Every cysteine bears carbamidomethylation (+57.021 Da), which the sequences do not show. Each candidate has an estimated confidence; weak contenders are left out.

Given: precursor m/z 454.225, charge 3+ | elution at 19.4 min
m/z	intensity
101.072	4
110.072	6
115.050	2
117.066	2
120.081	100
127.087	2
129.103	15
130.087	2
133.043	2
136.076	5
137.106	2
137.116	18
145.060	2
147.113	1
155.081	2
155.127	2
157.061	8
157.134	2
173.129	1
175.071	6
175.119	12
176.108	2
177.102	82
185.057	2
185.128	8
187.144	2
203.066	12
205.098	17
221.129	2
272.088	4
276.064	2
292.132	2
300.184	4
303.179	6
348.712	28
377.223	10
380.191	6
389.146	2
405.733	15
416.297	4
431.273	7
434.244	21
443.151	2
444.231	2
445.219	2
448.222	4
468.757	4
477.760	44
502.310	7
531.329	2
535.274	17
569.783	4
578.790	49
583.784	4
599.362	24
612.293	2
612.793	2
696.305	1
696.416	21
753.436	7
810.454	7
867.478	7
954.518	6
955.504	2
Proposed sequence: GFSDSGGGPPAKQR (0.99)
Bond coverage: 12 of 13
Source protein: Pinin (PNN, Q9H307)
Location: 64-77
Protein's organism: Homo sapiens
Residues whose order the peaks leave open: G1-F2
What each peak is: 101.072 (imm(Q)), 115.050 (internal-GG), 117.066 (internal-SG-CO), 120.081 (imm(F)), 127.087 (internal-GP-CO), 145.060 (internal-SG), 155.081 (internal-GP), 175.071 (internal-SD-CO), 175.119 (y1), 177.102 (a2), 185.057 (internal-SD-H2O), 203.066 (internal-SD), 205.098 (b2), 292.132 (b3), 300.184 (y5^2), 303.179 (y2), 348.712 (y6^2), 377.223 (y7^2), 389.146 (b4-H2O), 405.733 (y8^2), 431.273 (y3), 434.244 (y9^2), 448.222 (p-H2O^3), 468.757 (y10-H2O^2), 477.760 (y10^2), 502.310 (y4), 535.274 (y11^2), 569.783 (y12-H2O^2), 578.790 (y12^2), 599.362 (y5), 696.416 (y6), 753.436 (y7), 810.454 (y8), 867.478 (y9), 954.518 (y10)

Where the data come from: This sample is of Homo sapiens origin. Conditions of this sample: material: UPS1 protein standard spike-in; dose: 100 fmol UPS1; method: Q Exactive shotgun LC-MS/MS. Cleaved with trypsin. Tandem mass spectra were obtained by HCD.